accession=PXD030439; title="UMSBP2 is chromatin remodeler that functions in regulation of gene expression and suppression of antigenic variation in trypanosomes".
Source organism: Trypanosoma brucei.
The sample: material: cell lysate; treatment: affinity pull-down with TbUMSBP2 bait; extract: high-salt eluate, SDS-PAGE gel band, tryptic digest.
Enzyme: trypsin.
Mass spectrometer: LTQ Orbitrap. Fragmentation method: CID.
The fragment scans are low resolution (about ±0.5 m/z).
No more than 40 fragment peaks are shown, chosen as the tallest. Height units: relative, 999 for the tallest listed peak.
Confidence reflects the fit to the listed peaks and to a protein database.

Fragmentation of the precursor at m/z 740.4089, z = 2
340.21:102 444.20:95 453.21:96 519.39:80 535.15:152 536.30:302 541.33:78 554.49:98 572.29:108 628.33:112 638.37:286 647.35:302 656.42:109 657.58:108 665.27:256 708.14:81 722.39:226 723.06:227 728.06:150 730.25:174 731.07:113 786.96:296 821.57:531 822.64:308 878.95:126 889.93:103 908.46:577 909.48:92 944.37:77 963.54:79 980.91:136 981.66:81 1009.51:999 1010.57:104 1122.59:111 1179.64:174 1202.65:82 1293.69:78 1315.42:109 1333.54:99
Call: SVNGLTSGVEYLLK, almost certain, 99%
Mods: none | Calculated monoisotopic mass: 1478.7981 Da | Error: +3.5 ppm | Bonds covered: 9 of 13 | Source protein: Dihydrolipoyl dehydrogenase (Q04933) | Location: 100-113 | Neutral mass: 1478.803 Da
Fragment assignments: {"y4": 536.30, "y5": 665.27, "y7": 821.57, "y8": 908.46, "y9": 1009.51, "y10": 1122.59, "y11": 1179.64, "y12": 1293.69, "b6": 572.29, "b10": 944.37, "b13": 1333.54, "y12-H2O++": 638.37, "b4-H2O": 340.21, "b5-H2O": 453.21, "b12-H2O": 1202.65, "y12++ or y5-H2O": 647.35, "y7 isotope": 822.64, "y8 isotope": 909.48, "y9 isotope": 1010.57}